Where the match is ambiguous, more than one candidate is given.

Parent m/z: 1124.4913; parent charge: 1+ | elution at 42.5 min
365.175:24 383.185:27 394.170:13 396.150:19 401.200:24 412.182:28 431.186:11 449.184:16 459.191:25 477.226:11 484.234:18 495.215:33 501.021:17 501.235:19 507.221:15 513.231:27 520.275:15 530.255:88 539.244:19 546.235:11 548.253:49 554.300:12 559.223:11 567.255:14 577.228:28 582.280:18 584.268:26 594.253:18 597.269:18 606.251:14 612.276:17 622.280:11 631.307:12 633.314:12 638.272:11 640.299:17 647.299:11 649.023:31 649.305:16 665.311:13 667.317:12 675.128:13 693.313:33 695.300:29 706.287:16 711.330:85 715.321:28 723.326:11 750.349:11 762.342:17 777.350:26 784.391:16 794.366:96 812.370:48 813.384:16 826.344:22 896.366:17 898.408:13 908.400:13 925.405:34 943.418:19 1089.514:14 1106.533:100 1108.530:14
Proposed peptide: EVATFYTMY
Confidence: 99%
Lower-ranked matches: none
Modified residues: none
Error: -5.0 ppm
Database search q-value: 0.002
Species: Homo sapiens
Interpreted peaks:
- 383.185: b4-H2O+
- 394.170: int(TFY-H2O)
- 396.150: y3-H2O+
- 401.200: b4+
- 412.182: int(TFY)
- 513.231: int(TFYT)
- 530.255: b5-H2O+
- 559.223: y4-H2O+
- 577.228: y4+
- 693.313: b6-H2O+
- 706.287: y5-H2O+
- 711.330: b6+
- 784.391: a7+
- 794.366: b7-H2O+
- 812.370: b7+
- 813.384: b7+ isotope
- 896.366: y7+
- 925.405: b8-H2O+
- 943.418: b8+

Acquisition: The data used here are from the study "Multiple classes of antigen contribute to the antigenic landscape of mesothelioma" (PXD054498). Taxon: Homo sapiens. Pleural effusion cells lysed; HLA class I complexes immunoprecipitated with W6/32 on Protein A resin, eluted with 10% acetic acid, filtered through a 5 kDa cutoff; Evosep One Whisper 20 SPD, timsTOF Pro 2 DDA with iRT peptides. Sample details: material: pleural effusion cells; clinical group: epithelioid malignant pleural mesothelioma; extract: HLA class I peptides (W6/32 immunoprecipitation). There was no protease digestion in this experiment. Acquired on Bruker Daltonics timsTOF series.